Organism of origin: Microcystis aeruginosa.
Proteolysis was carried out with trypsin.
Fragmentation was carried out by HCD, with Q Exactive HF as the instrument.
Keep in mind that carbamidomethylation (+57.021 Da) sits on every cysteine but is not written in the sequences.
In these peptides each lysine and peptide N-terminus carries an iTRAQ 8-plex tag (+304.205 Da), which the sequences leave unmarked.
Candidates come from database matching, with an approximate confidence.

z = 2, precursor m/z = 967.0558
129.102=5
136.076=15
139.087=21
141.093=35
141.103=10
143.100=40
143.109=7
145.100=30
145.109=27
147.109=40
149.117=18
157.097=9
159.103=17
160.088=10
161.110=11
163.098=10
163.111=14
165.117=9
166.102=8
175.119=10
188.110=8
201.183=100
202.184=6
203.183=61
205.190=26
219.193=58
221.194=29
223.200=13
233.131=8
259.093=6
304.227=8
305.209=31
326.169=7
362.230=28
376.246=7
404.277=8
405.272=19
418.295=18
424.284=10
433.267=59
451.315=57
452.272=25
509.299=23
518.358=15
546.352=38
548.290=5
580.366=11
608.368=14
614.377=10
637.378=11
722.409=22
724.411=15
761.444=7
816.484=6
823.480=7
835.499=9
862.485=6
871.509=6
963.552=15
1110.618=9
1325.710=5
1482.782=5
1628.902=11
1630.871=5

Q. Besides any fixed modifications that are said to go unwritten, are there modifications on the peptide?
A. None.

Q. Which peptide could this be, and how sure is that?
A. {"FGVNLQFVSGEK": "99%"}

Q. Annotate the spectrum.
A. 451.315: y1, 637.378: y3, 724.411: y4, 823.480: y5, 509.299: b2, 608.368: b3, 722.409: b4, 835.499: b5, 963.552: b6, 1110.618: b7, 1482.782: b11, 424.284: a1, 305.209: whole tag

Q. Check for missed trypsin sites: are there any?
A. None present.